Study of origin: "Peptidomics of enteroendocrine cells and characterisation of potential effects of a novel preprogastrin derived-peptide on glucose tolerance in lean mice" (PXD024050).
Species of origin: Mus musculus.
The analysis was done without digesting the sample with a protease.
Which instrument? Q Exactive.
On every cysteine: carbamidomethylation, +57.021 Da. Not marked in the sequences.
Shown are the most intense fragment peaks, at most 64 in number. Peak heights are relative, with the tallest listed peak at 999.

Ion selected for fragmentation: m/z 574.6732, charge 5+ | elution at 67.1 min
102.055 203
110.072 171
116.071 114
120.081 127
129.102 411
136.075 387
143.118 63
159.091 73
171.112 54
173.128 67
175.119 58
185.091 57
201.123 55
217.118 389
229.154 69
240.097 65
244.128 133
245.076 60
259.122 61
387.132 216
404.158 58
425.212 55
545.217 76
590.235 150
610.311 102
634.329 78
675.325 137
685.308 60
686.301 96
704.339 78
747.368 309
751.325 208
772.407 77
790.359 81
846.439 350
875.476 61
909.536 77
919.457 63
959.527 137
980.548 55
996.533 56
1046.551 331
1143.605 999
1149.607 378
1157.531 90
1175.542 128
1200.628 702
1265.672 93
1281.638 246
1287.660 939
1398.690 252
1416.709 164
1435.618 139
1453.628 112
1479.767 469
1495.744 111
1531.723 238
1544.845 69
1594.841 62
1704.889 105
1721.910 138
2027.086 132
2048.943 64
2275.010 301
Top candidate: QQM(ox)WISKQEYDESGPSIVHRKCF, probability 99%
Modifications: oxidation on M3; Elemental formula: C125H189N35O39S2; Theoretical neutral mass: 2868.3323 Da; Precursor error: -0.9 ppm; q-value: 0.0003; Order taken from the database: Q1-M3, I5-S6, K7-E9, R20-F23
Fragment ions:
1143.61  y9
1287.66  y11
1200.63  y10
136.08  Y immonium
846.44  y6
1046.55  y8
747.37  y5
1398.69  y12-H2O
1531.72  y13
387.13  b3-NH3
102.06  E immonium
110.07  H immonium
1416.71  y12
590.24  b4
1435.62  b11-H2O
959.53  y7
1175.54  b9
120.08  F immonium
1453.63  b11
610.31  y4
686.30  b5-NH3
1157.53  b9-H2O
790.36  b6
159.09  W immonium
173.13  internal IS-CO
240.10  b2-NH3
245.08  internal DE
685.31  b5-H2O
404.16  b3
185.09  internal PS
201.12  internal IS